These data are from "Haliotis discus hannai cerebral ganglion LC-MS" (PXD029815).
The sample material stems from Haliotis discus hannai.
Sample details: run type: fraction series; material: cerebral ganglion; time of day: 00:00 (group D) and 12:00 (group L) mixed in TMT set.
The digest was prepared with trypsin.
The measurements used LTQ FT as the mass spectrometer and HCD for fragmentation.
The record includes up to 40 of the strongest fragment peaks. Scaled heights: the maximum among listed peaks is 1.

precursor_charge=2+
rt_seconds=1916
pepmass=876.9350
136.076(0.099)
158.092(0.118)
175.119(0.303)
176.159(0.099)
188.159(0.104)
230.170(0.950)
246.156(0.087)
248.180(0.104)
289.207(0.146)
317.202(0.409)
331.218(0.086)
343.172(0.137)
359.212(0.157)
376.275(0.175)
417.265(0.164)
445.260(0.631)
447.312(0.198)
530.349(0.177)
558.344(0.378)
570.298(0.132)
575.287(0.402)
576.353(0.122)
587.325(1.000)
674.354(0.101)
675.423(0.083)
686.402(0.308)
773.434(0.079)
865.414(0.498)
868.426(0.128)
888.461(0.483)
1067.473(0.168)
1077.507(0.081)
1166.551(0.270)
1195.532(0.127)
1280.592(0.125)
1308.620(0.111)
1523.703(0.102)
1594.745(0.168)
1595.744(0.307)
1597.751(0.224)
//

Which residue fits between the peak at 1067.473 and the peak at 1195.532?
Difference 128.059, in line with glutamine (Q) (residue mass 128.059).

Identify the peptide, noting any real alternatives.
(+229.16)-SQLQSDYDNLNAR (99%)

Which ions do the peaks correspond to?
175.119 = y1 | 246.156 = y2 | 587.325 = y5 | 865.414 = y7 | 1067.473 = y9 | 1195.532 = y10 | 1308.620 = y11 | 317.202 = b1 | 445.260 = b2 | 558.344 = b3 | 686.402 = b4 | 773.434 = b5 | 888.461 = b6 | 1166.551 = b8 | 1280.592 = b9 | 158.092 = y1-NH3 | 343.172 = y3-NH3 | 570.298 = y5-NH3 | 289.207 = a1 | 417.265 = a2 | 530.349 = a3 | 868.426 = precursor-NH3²⁺ | 136.076 = immonium Y | 230.170 = whole tag